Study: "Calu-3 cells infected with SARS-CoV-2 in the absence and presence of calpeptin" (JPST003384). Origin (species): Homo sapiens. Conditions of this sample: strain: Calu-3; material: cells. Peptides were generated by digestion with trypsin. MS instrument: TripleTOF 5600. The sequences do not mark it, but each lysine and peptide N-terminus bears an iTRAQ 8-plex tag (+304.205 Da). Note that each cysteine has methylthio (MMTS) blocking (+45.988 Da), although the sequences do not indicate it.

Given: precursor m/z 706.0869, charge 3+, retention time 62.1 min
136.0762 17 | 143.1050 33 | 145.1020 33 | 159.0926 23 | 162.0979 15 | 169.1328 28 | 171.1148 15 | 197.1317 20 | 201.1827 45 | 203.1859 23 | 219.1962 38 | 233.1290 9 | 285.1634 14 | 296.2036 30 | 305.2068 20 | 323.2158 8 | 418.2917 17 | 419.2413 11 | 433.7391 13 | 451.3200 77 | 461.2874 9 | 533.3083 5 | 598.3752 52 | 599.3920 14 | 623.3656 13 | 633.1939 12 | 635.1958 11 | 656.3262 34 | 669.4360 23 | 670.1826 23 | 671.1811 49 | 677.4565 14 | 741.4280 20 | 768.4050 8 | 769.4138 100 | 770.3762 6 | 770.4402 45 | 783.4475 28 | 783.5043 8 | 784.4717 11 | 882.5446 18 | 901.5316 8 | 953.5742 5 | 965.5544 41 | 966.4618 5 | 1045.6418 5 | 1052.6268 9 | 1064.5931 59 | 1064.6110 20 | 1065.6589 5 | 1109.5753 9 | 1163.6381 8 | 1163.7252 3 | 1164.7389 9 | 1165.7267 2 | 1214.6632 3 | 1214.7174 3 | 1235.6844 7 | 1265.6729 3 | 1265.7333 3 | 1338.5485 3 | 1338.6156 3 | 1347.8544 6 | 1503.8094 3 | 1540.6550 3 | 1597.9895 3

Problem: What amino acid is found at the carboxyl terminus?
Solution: Lysine, i.e. K.

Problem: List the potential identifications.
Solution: M(ox)FGIPVVVAVNAFK, 99%

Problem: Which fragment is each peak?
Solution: 451.3200 -> y1, 598.3752 -> y2, 656.3262 -> b3, 669.4360 -> y3, 741.4280 -> a4, 769.4138 -> b4, 882.5446 -> y5, 953.5742 -> y6, 965.5544 -> b6, 1052.6268 -> y7, 1064.6110 -> b7, 1347.8544 -> y10

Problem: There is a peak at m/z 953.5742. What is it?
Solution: You are looking at y6 at m/z 953.5742, which corresponds to the last 6 residues (AVNAFK), charge 1+.

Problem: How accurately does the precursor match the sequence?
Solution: Expected m/z 706.0865; deviation +0.6 ppm.